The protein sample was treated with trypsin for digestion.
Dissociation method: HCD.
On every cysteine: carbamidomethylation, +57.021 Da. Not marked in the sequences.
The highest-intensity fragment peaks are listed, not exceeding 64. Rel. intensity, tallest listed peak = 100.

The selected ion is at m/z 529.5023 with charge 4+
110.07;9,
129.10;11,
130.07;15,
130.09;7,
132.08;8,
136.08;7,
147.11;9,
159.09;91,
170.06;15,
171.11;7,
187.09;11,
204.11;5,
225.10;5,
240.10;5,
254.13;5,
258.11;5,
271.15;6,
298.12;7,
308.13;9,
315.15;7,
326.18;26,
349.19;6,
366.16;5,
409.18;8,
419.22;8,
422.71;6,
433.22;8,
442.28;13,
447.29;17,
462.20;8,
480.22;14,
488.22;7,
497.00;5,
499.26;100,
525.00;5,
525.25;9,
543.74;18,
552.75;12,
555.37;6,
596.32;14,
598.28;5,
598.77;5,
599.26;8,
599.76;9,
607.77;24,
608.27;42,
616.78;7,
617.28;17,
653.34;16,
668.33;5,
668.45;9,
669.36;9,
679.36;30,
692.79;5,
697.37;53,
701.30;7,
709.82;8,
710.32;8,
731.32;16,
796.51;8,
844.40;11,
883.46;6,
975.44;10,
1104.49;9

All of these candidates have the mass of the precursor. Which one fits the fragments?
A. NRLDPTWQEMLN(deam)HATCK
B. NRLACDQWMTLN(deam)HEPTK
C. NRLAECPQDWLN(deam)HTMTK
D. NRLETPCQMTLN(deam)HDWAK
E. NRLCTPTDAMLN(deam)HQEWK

A, i.e. NRLDPTWQEMLN(deam)HATCK.

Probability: 0.99
What each peak is:
immonium H: 110.07
y1-H2O: 129.10
y1-NH3: 130.09
y1: 147.11
immonium W: 159.09
internal-QE-H2O: 240.10
b2-NH3: 254.13
internal-QE: 258.11
b2: 271.15
internal-WQ: 315.15
b6++: 349.19
y6++: 366.16
y7++: 422.71
b7-H2O++: 433.22
y4-NH3: 462.20
y8++: 488.22
b4: 499.26
parent-H2O++++: 525.00
parent-NH3++++: 525.25
y9-H2O++: 543.74
y9++: 552.75
b5: 596.32
y5-H2O: 598.28
y5-NH3: 599.26
y10-H2O++: 607.77
y10-NH3++: 608.27
y10++: 616.78
b6-H2O: 679.36
b6: 697.37
y11-NH3++: 701.30
y11++: 709.82
y11++ iso1: 710.32
y6: 731.32
y7: 844.40
b7: 883.46
y8: 975.44
y9: 1104.49